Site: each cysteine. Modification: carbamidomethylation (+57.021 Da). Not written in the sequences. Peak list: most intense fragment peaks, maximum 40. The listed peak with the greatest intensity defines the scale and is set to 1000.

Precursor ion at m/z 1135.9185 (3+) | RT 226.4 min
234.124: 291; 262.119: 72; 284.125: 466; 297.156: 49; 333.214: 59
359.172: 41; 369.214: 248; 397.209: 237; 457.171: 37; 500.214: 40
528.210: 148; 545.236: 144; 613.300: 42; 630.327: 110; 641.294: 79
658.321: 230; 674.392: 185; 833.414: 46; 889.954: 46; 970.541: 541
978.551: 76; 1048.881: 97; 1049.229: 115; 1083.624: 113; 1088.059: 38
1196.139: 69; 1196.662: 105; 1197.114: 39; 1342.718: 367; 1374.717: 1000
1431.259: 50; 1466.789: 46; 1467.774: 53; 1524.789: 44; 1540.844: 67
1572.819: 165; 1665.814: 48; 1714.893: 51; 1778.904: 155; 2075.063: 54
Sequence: NFPDAIPLM[Oxidation]GEQALMRDFFLLPAQPMISVK
Conf.: fair, 80%
Runners-up: NFPDAIPLMGEQALM[Oxidation]RDFFLLPAQPMISVK [speculative, 5%]
The doubt is over which residue is modified.
Organism: Mus musculus | Neutral mass: 3404.734 Da
Fragment ions (top candidate):
234.124: 291 a2; 262.119: 72 b2; 284.125: 466 PDA internal; 297.156: 49 PAQ internal; 333.214: 59 y3
359.172: 41 b3; 369.214: 248 none; 397.209: 237 PDAI internal; 457.171: 37 b4-NH3; 500.214: 40 none
528.210: 148 b5-NH3; 545.236: 144 b5; 613.300: 42 none; 630.327: 110 a6; 641.294: 79 b6-NH3
658.321: 230 b6; 674.392: 185 y6; 833.414: 46 none; 889.954: 46 none; 970.541: 541 y9
978.551: 76 none; 1048.881: 97 y28+++; 1049.229: 115 none; 1083.624: 113 y10; 1088.059: 38 none
1196.139: 69 y21++; 1196.662: 105 none; 1197.114: 39 none; 1342.718: 367 y24-CH4SO++; 1374.717: 1000 y24++
1431.259: 50 y25++; 1466.789: 46 y26++; 1467.774: 53 none; 1524.789: 44 none; 1540.844: 67 none
1572.819: 165 y28++; 1665.814: 48 none; 1714.893: 51 none; 1778.904: 155 none; 2075.063: 54 none

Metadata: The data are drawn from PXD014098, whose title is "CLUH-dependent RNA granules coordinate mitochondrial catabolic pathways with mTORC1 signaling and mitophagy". The sample was taken from Mus musculus. Recorded for this sample: material: primary hepatocytes; genotype: liver-specific Cluh knockout. Protease: trypsin. Acquired on Q Exactive with HCD.